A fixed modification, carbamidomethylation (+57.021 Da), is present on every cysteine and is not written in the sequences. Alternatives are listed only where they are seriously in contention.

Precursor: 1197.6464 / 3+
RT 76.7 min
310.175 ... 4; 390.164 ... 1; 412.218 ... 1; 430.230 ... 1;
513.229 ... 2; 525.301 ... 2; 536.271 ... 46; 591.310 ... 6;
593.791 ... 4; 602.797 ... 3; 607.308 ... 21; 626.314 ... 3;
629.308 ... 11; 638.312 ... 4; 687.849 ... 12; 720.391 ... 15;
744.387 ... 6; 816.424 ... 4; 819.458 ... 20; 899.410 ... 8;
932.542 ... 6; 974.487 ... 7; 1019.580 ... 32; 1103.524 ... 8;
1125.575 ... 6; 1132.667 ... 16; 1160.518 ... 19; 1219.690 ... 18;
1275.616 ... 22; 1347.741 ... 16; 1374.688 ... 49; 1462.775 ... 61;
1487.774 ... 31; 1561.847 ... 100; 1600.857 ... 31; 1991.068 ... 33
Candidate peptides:
1. VTFKDPQSAETAVLLSGATIVDQSISIVLAPEYK - very strong, 99%
Modifications: none | Precursor error: +1.2 ppm | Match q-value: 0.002 | Neutral mass: 3589.917 Da | Residues the ladder does not order: V1-D5, P6-Q7, S8-A9, S16-I20, P31-E32, Y33-K34
Marked peaks:
310.175 ... 4 [y2]; 390.164 ... 1 [PEY internal]; 412.218 ... 1 [?]; 430.230 ... 1 [?];
513.229 ... 2 [PQSAE internal]; 525.301 ... 2 [?]; 536.271 ... 46 [y4]; 591.310 ... 6 [b5];
593.791 ... 4 [b11-H2O^2+]; 602.797 ... 3 [b11^2+]; 607.308 ... 21 [y5]; 626.314 ... 3 [?];
629.308 ... 11 [b12-H2O^2+]; 638.312 ... 4 [b12^2+]; 687.849 ... 12 [b13^2+]; 720.391 ... 15 [y6];
744.387 ... 6 [b14^2+]; 816.424 ... 4 [b7]; 819.458 ... 20 [y7]; 899.410 ... 8 [?];
932.542 ... 6 [y8]; 974.487 ... 7 [b9]; 1019.580 ... 32 [y9]; 1103.524 ... 8 [b10];
1125.575 ... 6 [?]; 1132.667 ... 16 [y10]; 1160.518 ... 19 [?]; 1219.690 ... 18 [y11];
1275.616 ... 22 [b12]; 1347.741 ... 16 [y12]; 1374.688 ... 49 [b13]; 1462.775 ... 61 [y13];
1487.774 ... 31 [b14]; 1561.847 ... 100 [y14]; 1600.857 ... 31 [b15]; 1991.068 ... 33 [y19]

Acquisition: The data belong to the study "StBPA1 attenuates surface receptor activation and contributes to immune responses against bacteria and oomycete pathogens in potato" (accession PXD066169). Sample organism: Solanum tuberosum. Conditions of this sample: material: recombinant protein (GST-StBPA) in vitro kinase reaction; treatment: MBP-StBAK1 kinase domain. Enzyme: trypsin. Measured on Q Exactive.